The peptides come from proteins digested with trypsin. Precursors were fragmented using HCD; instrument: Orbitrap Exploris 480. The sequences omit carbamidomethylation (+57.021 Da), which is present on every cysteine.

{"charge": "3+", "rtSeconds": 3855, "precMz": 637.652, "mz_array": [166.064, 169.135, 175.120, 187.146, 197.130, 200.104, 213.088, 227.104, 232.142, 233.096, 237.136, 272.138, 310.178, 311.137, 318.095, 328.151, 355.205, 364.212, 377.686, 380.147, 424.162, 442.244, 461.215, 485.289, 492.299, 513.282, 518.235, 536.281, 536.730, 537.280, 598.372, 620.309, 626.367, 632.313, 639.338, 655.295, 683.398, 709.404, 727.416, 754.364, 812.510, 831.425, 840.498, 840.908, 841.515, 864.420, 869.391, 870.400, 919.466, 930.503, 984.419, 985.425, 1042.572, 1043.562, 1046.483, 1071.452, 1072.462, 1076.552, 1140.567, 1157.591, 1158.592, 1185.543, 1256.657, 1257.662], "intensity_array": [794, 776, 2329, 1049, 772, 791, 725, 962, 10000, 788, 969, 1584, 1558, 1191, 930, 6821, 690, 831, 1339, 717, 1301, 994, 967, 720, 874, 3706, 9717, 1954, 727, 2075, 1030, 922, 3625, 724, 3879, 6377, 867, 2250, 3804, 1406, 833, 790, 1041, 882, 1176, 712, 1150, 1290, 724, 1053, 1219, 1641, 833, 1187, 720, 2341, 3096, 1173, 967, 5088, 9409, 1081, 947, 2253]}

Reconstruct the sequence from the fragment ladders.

The 3+ precursor ion, m/z 637.652, has neutral mass 1909.934 Da.

y ions read from the C-terminal end; the starting point is water plus a proton (19.018):
y1 175.120: +156.102 = R
y2 232.142: +57.022 = G
y4 461.215: +229.073 = a gap consistent with D + N
y5 518.235: +57.020 = G
y6 655.295: +137.060 = H
y7 754.364: +99.069 = V
y8 869.391: +115.027 = D
y9 984.419: +115.028 = tentatively D
y10 1071.452: +87.033 = S
End of the y ladder to MH+: 839.49 = a gap, not read here

b ions in order from the N-terminus, measured from a proton (1.007):
b2 272.138: +271.131 = a gap consistent with D + R
b4 442.244: +170.106 = a gap consistent with A + V, or G + L/I
b5 513.282: +71.038 = A
b6 626.367: +113.085 = L/I
b7 727.416: +101.049 = T
b8 840.498: +113.082 = L/I
b 1157.591: +317.093 = a gap, not read here
b 1256.657: +99.066 = V

What the steps support is [271.131 Da][170.106 Da]ALTLS[115.028 Da]DVHG[229.073 Da]GR; they leave the rest open. Any L could be I.

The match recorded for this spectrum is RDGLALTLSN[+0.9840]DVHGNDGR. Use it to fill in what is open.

Gap 271.131 -> RD (271.128)
Gap 170.106 -> GL (170.106)
Gap 115.028 -> N[+0.9840] (115.027)
Gap 229.073 -> ND (229.070)
Its calculated mass is 1909.924 Da, and the precursor gives 1909.934.

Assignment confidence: confident
Peak assignments: 175.120 y(1) | 232.142 y(2) | 461.215 y(4) | 518.235 y(5) | 655.295 y(6) | 328.151 y(6)(2+) | 754.364 y(7) | 377.686 y(7)(2+) | 869.391 y(8) | 984.419 y(9) | 1071.452 y(10) | 272.138 b(2) | 442.244 b(4) | 513.282 b(5) | 626.367 b(6) | 727.416 b(7) | 364.212 b(7)(2+) | 840.498 b(8) | 1157.591 b(11) | 1256.657 b(12) | 709.404 b(7)-H2O | 355.205 b(7)-H2O(2+) | 1140.567 b(11)-NH3 | 485.289 a(5) | 598.372 a(6) | 812.510 a(8) | 237.136 internal-VH | 318.095 internal-SN[+0.9840]D | 424.162 internal-HGND | 1072.462 y(10) iso1